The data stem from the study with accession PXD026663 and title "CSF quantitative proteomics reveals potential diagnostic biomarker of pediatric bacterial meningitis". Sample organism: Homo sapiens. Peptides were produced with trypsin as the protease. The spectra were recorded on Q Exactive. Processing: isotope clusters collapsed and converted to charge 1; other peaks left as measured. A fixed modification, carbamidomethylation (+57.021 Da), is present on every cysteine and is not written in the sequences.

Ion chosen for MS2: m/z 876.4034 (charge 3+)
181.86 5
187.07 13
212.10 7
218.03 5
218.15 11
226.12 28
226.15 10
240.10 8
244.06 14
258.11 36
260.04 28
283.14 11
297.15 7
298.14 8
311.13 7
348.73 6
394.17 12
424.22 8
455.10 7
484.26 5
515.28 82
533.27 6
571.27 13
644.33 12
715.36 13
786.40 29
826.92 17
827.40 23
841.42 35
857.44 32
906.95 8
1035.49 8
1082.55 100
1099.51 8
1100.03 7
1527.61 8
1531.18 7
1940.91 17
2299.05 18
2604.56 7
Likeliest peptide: EGAATEEEGTPKESEPQAAAEPAEAK [90%]
Matched intensity: 62%
From protein: Brain acid soluble protein 1 (BASP1, P80723)
Observed mass: 2626.188 Da
Cleavage: one end was not made by the enzyme
Residues the ladder does not order: E1-G2, E6-E15, P16-Q17, A20-E21, P22-E24, A25-K26
Explained peaks:
218.15: y2
515.28: y5
715.36: y7
786.40: y8
857.44: y9
1082.55: y11
1099.51: y21^2+
2299.05: y22
187.07: b2
258.11: b3
240.10: b3-18
311.13: b4-18
226.12: internal PQ
226.15: internal PK
297.15: internal PQA
298.14: internal AEP
571.27: internal PKESE